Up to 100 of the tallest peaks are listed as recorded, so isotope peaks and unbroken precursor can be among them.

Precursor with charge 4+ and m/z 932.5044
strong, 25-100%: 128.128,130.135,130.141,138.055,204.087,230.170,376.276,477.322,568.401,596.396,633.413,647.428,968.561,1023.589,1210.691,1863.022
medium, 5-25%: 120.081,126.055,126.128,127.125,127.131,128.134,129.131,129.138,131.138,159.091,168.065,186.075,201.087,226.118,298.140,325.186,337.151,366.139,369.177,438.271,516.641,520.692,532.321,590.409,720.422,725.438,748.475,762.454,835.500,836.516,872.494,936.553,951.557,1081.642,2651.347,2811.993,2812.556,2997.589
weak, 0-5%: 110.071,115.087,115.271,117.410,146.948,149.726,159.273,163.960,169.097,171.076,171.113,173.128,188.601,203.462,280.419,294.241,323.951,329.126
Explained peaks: 376.28 -> y1, 477.32 -> y2, 590.41 -> y3, 647.43 -> y4, 748.48 -> y5, 835.50 -> y6, 936.55 -> y7, 1023.59 -> y8, 1863.02 -> y16, 596.40 -> b4, 968.56 -> b8, 1081.64 -> b9, 1210.69 -> b10, 568.40 -> a4, 169.10 -> int(PA), 171.11 -> int(GL), 201.09 -> int(AE), 226.12 -> int(PQ), 298.14 -> int(EPA), 325.19 -> int(PQV), 369.18 -> int(PAEA), 438.27 -> int(LPQV), 230.17 -> whole tag, 126.13 -> reporter ion, 127.13 -> reporter ion, 127.13 -> reporter ion, 128.13 -> reporter ion, 128.13 -> reporter ion, 129.13 -> reporter ion, 129.14 -> reporter ion, 130.14 -> reporter ion, 130.14 -> reporter ion, 131.14 -> reporter ion
Peptide call: [TMT6plex]-LGPVPSSTIEPAEAQSASSDLPQVLSTSTGLTK[TMT6plex]
Confidence: probable
Modifications: a TMT 6/10/11-plex tag on the N-terminus and a TMT 6/10/11-plex tag on K33
Bond coverage: 13 of 32
Observed mass: 3725.988 Da
Order taken from the database: L1-V4, P5-T8, P11-A17, S18-L25

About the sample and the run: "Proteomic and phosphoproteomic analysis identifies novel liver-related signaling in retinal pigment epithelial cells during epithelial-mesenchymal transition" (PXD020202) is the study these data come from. Source organism: Homo sapiens. Conditions of this sample: strain: hiPSC-derived retinal pigment epithelium (from IMR-90 fibroblast iPSCs); material: cells. Digest: trypsin. What were the spectra measured on? Q Exactive. Note that fragments of known charge are reported as if singly charged.